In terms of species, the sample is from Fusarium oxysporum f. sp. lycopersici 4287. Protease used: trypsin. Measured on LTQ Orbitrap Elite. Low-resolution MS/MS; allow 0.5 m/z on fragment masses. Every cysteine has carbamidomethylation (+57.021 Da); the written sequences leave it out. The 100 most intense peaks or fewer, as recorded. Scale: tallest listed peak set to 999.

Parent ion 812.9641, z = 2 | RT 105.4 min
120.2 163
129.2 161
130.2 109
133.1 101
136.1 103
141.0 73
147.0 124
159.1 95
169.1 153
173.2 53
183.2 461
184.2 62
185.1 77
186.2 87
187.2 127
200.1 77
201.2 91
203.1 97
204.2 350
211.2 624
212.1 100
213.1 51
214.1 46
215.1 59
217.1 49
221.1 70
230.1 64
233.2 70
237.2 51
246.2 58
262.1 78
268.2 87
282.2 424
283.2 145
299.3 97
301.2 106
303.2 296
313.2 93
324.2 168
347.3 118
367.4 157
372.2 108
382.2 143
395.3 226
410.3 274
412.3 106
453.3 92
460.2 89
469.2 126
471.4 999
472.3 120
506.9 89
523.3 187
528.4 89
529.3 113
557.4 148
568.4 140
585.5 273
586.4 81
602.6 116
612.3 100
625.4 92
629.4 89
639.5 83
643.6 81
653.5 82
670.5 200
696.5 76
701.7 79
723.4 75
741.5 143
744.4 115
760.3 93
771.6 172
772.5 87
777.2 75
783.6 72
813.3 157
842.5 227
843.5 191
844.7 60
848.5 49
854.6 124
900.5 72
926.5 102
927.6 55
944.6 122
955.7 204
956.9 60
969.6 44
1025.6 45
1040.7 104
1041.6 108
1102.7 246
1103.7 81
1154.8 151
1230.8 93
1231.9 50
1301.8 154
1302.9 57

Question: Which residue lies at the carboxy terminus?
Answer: Lysine, written K.

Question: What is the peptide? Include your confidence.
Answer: LPLAQFLAWNPAVGK
Reliability: 99%

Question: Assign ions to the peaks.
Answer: imm(F) = 120.2 | y1-H2O = 129.2 | y1 = 147.0 | imm(W) = 159.1 | a2 = 183.2 | y2-H2O = 186.2 | y2-NH3 = 187.2 | y2 = 204.2 | b2 = 211.2 | y3 = 303.2 | b3 = 324.2 | a4 = 367.4 | b4 = 395.3 | y5-H2O = 453.3 | y5 = 471.4 | y5 isotope = 472.3 | b5 = 523.3 | y6-NH3 = 568.4 | y6 = 585.5 | y6 isotope = 586.4 | b6-NH3 = 653.5 | b6 = 670.5 | y7 = 771.6 | y7 isotope = 772.5 | b7 = 783.6 | y8 = 842.5 | b8 = 854.6 | y9 = 955.7 | y9 isotope = 956.9 | b9 = 1040.7 | y10 = 1102.7 | y10 isotope = 1103.7 | b10 = 1154.8 | y11 = 1230.8 | y11 isotope = 1231.9 | y12 = 1301.8 | y12 isotope = 1302.9

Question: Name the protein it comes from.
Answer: LysM domain-containing protein (FOXG_16948, A0A0J9WB89), residues 323 to 337.